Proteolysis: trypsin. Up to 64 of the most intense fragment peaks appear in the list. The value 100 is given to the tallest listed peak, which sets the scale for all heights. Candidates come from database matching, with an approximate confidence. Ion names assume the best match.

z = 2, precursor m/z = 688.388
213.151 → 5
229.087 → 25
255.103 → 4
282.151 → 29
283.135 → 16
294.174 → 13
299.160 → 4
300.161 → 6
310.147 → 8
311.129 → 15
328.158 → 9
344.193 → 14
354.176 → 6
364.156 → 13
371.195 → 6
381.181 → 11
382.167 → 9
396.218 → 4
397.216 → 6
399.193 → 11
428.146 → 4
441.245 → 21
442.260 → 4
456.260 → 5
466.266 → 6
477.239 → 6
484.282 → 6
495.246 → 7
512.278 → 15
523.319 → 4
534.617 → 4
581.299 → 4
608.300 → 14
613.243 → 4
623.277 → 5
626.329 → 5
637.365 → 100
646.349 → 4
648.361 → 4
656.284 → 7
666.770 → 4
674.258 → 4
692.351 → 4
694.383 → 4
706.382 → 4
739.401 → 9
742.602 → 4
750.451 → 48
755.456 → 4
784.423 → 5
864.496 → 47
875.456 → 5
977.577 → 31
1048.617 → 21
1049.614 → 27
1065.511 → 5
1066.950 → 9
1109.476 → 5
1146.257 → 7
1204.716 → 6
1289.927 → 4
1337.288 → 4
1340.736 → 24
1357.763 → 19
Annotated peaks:
mz,ion
229.087,b3
294.174,y2
310.147,b4-H2O
311.129,b4-NH3
328.158,b4
344.193,int PVF
381.181,b5-H2O
382.167,b5-NH3
399.193,b5
441.245,y3
484.282,a6
495.246,b6-NH3
512.278,b6
608.300,b7-H2O
626.329,b7
637.365,y5
739.401,b8
750.451,y6
864.496,y7
977.577,y8
1048.617,y9
1049.614,y9 isotope
1204.716,y11
Candidates:
#1 GNGVALNIPVFFK (99%)
PTMs: none | Explained intensity: 63% | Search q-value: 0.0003 | Measured neutral mass: 1374.761 Da | Residues whose order the peaks leave open: G1-N2, P9-V10, F12-K13